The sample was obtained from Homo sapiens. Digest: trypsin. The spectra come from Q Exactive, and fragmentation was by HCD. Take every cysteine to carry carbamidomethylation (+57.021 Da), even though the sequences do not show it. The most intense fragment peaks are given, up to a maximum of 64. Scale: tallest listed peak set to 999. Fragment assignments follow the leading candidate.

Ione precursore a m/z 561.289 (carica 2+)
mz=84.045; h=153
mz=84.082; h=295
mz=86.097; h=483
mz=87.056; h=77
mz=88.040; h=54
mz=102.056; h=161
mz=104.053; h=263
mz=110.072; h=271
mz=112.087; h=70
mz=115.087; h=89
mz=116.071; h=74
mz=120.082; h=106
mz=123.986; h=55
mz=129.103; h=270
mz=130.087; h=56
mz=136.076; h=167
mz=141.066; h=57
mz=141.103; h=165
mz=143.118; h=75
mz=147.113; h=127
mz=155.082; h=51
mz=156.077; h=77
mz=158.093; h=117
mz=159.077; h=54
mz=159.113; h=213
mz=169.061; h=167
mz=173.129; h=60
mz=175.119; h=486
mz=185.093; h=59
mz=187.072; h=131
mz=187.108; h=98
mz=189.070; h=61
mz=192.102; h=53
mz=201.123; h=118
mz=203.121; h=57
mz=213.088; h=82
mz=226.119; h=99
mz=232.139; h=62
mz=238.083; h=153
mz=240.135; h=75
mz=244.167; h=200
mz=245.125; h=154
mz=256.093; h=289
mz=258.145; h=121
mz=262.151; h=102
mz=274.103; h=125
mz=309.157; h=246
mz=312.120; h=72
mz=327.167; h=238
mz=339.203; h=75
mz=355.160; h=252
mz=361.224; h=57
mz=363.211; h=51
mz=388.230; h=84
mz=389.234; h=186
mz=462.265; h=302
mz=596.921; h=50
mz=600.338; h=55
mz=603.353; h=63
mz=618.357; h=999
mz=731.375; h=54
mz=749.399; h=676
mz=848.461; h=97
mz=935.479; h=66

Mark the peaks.
175.119 y1+, 262.151 y2+, 361.224 y3+, 462.265 y4+, 618.357 y6+, 749.399 y7+, 848.461 y8+, 187.072 b2+, 274.103 b3+, 158.093 y1-NH3+, 245.125 y2-NH3+, 169.061 b2-H2O+, 256.093 b3-H2O+, 355.160 b4-H2O+, 102.056 a1+, 159.077 a2+, 159.113 internal SV-CO, 173.129 internal VT-CO, 187.108 internal SV, 189.070 internal MG, 201.123 internal VT, 240.135 internal GVT-H2O, 258.145 internal GVT, 84.045 Imm-E-H2O, 104.053 Imm-M, 112.087 Imm-R-NH3

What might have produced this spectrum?
EGSVMGVTVSR - secure, 99%

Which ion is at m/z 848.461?
The ion y8+ accounts for m/z 848.461: the last 8 residues (VMGVTVSR), charge 1+.

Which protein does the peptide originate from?
Disco-interacting protein 2 homolog B (DIP2B, Q9P265), residues 523 to 533.

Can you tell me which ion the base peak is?
The signal at m/z 618.357 corresponds to y6+, namely the last 6 residues (GVTVSR), charge 1+.

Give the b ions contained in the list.
b2 and b3.